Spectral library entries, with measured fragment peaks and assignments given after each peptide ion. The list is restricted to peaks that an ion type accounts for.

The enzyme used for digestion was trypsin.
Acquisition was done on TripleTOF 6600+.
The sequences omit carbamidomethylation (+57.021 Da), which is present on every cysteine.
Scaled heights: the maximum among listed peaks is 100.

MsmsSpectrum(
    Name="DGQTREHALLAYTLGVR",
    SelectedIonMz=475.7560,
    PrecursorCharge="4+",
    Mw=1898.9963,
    mz=np.array([331.210, 1192.610, 444.294, 1121.576, 136.076, 1008.487, 545.342, 1438.714, 1355.675, 895.402, 1456.720, 175.120, 1327.676, 274.189, 1093.578, 708.403, 824.362, 796.371, 314.180, 158.092, 690.391, 1164.621, 761.428, 527.330]),
    ab=np.array([100, 88, 54, 50, 36, 34, 32, 30, 21, 14, 13, 9, 7, 6, 4, 3, 3, 3, 3, 3, 3, 3, 2, 2]),
    ion=["y_3", "b_11", "y_4", "b_10", "Y immonium", "b_9", "y_5", "b_13-H2O", "b_12", "b_8", "b_13", "y_1", "a_12", "y_2", "a_10", "y_6", "b_7", "a_7", "y_3-NH3", "y_1-NH3", "y_6-H2O", "a_11", "y_7-H2O", "y_5-H2O"]
)
Assignment confidence: near certain, 99%

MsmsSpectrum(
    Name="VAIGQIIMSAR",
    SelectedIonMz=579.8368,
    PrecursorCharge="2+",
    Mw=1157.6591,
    mz=np.array([875.478, 577.312, 988.559, 690.398, 171.112, 818.451, 464.228, 1158.659, 1059.592, 299.170, 494.783, 333.185, 143.115, 412.252, 582.364, 469.272, 284.192, 858.446]),
    ab=np.array([100, 40, 35, 31, 31, 20, 19, 17, 12, 12, 12, 11, 9, 8, 8, 5, 5, 5]),
    ion=["y_8", "y_5", "y_9", "y_6", "b_2", "y_7", "y_4", "prec", "y_10", "IGQ internal", "y_9^2", "y_3", "a_2", "IGQI internal", "b_6", "b_5", "b_3", "y_8-NH3"]
)
Assignment confidence: near certain, 99%

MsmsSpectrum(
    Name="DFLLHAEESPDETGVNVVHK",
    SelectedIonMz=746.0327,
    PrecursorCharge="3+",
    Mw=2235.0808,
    mz=np.array([752.440, 596.359, 1254.556, 853.481, 1024.479, 376.188, 1194.596, 120.082, 147.114, 342.131, 826.406, 982.528, 987.497, 1042.481, 1097.550]),
    ab=np.array([100, 66, 66, 44, 44, 33, 33, 22, 22, 22, 22, 22, 22, 22, 22]),
    ion=["y_7", "y_5", "b_11", "y_8", "b_9-H2O", "b_3", "y_11", "F immonium", "y_1", "PDE internal", "b_7", "y_9", "y_18^2", "b_9", "y_10"]
)
Assignment confidence: near certain, 99%